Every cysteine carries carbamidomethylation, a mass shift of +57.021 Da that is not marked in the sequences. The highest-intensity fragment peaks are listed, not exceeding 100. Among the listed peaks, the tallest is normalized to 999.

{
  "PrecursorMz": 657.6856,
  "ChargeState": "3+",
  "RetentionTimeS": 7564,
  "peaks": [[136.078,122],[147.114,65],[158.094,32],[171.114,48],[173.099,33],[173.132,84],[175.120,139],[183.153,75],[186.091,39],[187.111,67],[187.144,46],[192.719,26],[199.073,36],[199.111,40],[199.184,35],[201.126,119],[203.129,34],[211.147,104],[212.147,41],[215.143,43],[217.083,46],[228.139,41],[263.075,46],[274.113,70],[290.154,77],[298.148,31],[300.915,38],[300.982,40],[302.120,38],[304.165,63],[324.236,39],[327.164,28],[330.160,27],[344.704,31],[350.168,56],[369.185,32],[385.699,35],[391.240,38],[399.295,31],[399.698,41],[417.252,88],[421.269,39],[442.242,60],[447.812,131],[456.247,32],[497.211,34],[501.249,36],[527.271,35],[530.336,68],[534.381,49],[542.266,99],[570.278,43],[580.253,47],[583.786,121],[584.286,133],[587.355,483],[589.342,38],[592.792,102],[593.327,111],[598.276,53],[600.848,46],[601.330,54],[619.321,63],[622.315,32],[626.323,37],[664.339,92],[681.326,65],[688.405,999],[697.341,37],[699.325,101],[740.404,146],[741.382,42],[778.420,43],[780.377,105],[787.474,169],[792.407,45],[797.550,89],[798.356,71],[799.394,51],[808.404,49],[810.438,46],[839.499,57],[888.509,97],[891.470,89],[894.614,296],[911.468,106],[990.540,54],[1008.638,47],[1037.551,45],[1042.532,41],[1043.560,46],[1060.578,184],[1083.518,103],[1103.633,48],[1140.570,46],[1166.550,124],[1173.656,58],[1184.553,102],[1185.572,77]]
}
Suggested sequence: TPDFHTVIGDTVTGLLER
Confidence: 0.99
Intensity explained: 53% | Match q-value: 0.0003 | Measured neutral mass: 1970.035 Da | Termini: one end was not made by the enzyme
Marked peaks: 158.094 = y1-NH3, 171.114 = a2, 173.132 = internal TV-CO, 175.120 = y1, 199.073 = internal DT-H2O, 199.111 = b2, 201.126 = internal TV, 217.083 = internal DT, 304.165 = y2, 344.704 = y6++, 350.168 = b6++, 399.698 = b7++, 417.252 = y3, 456.247 = b8++, 530.336 = y4, 542.266 = b10++, 580.253 = b5-H2O, 583.786 = b11-H2O++, 584.286 = b11-H2O++ 13C, 587.355 = y5, 592.792 = b11++, 598.276 = b5, 688.405 = y6, 697.341 = internal PDFHTV, 699.325 = b6, 780.377 = b7-H2O, 787.474 = y7, 888.509 = y8, 911.468 = b8, 1043.560 = y10-NH3, 1060.578 = y10, 1083.518 = b10, 1166.550 = b11-H2O, 1173.656 = y11, 1184.553 = b11

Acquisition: This one is from Homo sapiens. Sample conditions: strain: HK-2; material: cells. Cleavage enzyme: trypsin. Instrument = Q Exactive; fragmentation = HCD.